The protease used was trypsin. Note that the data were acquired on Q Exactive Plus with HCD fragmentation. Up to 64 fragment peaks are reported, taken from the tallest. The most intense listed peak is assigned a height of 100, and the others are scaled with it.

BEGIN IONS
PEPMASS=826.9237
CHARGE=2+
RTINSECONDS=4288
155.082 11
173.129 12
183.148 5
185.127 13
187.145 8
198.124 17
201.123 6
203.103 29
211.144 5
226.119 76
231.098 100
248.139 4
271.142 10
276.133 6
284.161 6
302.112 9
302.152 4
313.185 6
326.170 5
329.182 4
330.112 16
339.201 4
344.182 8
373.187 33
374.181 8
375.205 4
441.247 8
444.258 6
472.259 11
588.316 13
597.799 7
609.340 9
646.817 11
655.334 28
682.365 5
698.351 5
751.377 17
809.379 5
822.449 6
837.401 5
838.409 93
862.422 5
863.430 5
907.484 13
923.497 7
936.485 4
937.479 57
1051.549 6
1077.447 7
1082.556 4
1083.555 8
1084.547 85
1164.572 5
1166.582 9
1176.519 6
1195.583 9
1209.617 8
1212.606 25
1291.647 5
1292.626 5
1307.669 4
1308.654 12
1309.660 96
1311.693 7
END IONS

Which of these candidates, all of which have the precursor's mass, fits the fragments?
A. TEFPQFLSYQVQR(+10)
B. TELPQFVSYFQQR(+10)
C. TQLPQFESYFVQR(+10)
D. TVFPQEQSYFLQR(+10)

Best fit: B

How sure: secure, 99%
Peak assignments:
| m/z | ion |
|---|---|
| 183.148 | internal LP-CO |
| 185.127 | y1 |
| 198.124 | internal PQ-CO |
| 203.103 | a2 |
| 211.144 | internal LP |
| 226.119 | internal PQ |
| 231.098 | b2 |
| 248.139 | internal QF-CO |
| 276.133 | internal QF |
| 313.185 | y2 |
| 326.170 | b3-H2O |
| 339.201 | internal LPQ |
| 344.182 | b3 |
| 373.187 | internal PQF |
| 375.205 | internal QFV |
| 441.247 | y3 |
| 472.259 | internal PQFV |
| 588.316 | y4 |
| 597.799 | y9-H2O^2 |
| 646.817 | y10-NH3^2 |
| 655.334 | y10^2 |
| 698.351 | b6-H2O |
| 751.377 | y5 |
| 838.409 | y6 |
| 937.479 | y7 |
| 1084.547 | y8 |
| 1212.606 | b10 |
| 1291.647 | y10-H2O |
| 1292.626 | y10-NH3 |
| 1309.660 | y10 |